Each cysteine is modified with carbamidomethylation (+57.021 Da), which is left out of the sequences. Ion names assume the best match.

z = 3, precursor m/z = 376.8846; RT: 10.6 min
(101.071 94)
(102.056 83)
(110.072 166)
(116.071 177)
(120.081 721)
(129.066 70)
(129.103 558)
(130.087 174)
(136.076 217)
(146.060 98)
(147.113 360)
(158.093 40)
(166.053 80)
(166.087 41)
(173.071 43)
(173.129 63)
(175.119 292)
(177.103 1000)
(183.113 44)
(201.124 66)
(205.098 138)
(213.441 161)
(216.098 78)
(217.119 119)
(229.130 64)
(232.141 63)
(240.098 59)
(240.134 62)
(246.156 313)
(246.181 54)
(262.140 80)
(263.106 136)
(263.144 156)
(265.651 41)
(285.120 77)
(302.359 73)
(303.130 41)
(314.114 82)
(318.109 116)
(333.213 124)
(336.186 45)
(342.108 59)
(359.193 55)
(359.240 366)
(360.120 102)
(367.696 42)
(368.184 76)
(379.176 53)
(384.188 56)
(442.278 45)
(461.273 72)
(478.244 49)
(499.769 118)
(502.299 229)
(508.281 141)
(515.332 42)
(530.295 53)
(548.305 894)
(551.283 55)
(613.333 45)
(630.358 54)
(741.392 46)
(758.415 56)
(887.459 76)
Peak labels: [(175.119, "y1 +R"), (246.156, "y2 +A"), (359.240, "y3 +I"), (502.299, "y4 +E[+14.0157]"), (630.358, "y5 +Q"), (758.415, "y6 +Q"), (887.459, "y7 +E"), (508.281, "y8²⁺ +K"), (158.093, "y1-NH3"), (229.130, "y2-NH3"), (613.333, "y5-NH3"), (741.392, "y6-NH3"), (499.769, "y8-NH3²⁺"), (101.071, "imm. Q"), (102.056, "imm. E")]
Candidates:
* IKEQQE[+14.0157]IAR (90%)
Modifications: methylation on E6 | Bonds covered: 8 of 8 | Order taken from the database: none

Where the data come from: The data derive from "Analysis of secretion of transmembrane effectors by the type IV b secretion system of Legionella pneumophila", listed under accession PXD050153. Biological source: Legionella pneumophila. The study asks how transmembrane-domain effectors of Legionella pneumophila are secreted by the type IVb (Dot/Icm) secretion system. Bacterial crude membranes were separated on a sucrose density gradient into 12 fractions, and fractions were analysed by in-gel digestion and LC-MS/MS to profile effector localisation. Some inner membrane samples were urea-extracted before analysis. Cleavage enzyme: trypsin. Data were collected with HCD fragmentation on Q Exactive.